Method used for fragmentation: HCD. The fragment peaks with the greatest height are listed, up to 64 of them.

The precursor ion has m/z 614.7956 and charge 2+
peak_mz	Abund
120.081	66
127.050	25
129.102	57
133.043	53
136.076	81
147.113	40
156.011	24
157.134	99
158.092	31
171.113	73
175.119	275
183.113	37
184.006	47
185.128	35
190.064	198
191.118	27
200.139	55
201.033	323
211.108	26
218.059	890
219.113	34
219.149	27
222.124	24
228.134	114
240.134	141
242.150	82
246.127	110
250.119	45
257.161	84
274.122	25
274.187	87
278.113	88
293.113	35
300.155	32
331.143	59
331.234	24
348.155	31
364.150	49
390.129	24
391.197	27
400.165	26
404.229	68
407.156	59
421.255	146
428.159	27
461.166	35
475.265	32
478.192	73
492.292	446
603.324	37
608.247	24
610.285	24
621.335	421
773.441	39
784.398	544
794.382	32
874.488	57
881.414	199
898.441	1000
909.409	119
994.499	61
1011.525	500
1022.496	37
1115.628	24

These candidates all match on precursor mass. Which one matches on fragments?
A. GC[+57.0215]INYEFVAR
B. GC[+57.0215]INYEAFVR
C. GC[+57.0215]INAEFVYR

Answer: B
Matched fragment ions of the b and y series: 9 for A, 11 for B and 6 for C.

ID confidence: 0.99
Matched peaks: 120.08 (F immonium), 133.04 (C(cam) immonium), 136.08 (Y immonium), 158.09 (y1-NH3), 175.12 (y1), 190.06 (a2), 191.12 (AF-CO internal), 200.14 (IN-CO internal), 218.06 (b2), 219.11 (AF internal), 228.13 (IN internal), 246.13 (C[+57.0215]I-CO internal), 250.12 (NY-CO internal), 257.16 (y2-NH3), 274.12 (C[+57.0215]I internal), 274.19 (y2), 278.11 (NY internal), 293.11 (YE internal), 331.14 (b3), 348.16 (EAF internal), 364.15 (YEA internal), 391.20 (INY internal), 404.23 (y3-NH3), 407.16 (NYE internal), 421.26 (y3), 428.16 (b4-NH3), 475.27 (y4-NH3), 478.19 (NYEA internal), 492.29 (y4), 603.32 (y5-H2O), 608.25 (b5), 621.34 (y5), 784.40 (y6), 881.41 (y7-NH3), 898.44 (y7), 994.50 (y8-NH3), 1011.53 (y8)